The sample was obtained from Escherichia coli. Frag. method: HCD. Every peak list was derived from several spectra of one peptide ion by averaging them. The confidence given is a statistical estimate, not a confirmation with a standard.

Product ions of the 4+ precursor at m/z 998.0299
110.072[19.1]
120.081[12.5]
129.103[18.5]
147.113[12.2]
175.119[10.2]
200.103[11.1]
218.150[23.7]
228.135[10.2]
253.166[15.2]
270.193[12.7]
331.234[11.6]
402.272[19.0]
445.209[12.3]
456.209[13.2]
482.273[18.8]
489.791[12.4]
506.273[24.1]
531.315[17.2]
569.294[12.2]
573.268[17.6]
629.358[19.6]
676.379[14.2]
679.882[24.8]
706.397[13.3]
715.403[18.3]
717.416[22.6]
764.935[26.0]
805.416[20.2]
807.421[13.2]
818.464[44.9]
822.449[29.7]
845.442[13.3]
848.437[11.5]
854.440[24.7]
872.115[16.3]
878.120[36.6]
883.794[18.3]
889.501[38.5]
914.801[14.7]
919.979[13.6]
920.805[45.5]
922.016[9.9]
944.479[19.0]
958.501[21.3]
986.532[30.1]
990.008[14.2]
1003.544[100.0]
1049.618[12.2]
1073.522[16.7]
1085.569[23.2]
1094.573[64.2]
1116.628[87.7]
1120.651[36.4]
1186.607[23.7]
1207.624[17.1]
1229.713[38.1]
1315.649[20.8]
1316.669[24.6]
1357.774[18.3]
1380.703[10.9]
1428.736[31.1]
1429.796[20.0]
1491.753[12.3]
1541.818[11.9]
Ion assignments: y10 1003.54, y11 1116.63, b21^2 1094.57, b26^3 920.81, y8 818.46, y9 889.50, y12 1229.71, b25^3 878.12, b11 1120.65, b27-NH3^2 1428.74, b19^2 986.53, b16^2 822.45, b15^2 764.94, b13^2 679.88, b24^3 854.44, b25^2 1316.67, y2 218.15, b21-H2O^2 1085.57, y7 717.42, b27^3 958.50, b23^3 805.42, b14 1429.80, b12^2 629.36, Imm-H 110.07, y4 402.27, b4 482.27, y1-H2O 129.10, b14^2 715.40, y13 1357.77, internal PEFAQ 573.27, y5 531.32, b23^2 1207.62, b2-NH3 253.17, b14-H2O^2 706.40, b2 270.19, Imm-F 120.08, b9^2 489.79, internal PEFA 445.21, b10 1049.62, y1 147.11, y3 331.23, internal AQ 200.10, b26^2 1380.70, internal LN 228.14, b3-H2O^2 175.12, b18^2 922.02
Shortlist:
#1 IRPDVIVNAAAHTAVDKAESEPEFAQLLNATSVEAIAK: firm, 99%
PTMs: none
Molecular formula: C175H286N48O58
Monoisotopic mass: 3988.0906 Da
Order not shown by the fragments: I1-R2, P3-D4, V5-A9, K17-A18, S20-E21, P22-E23, S32-V33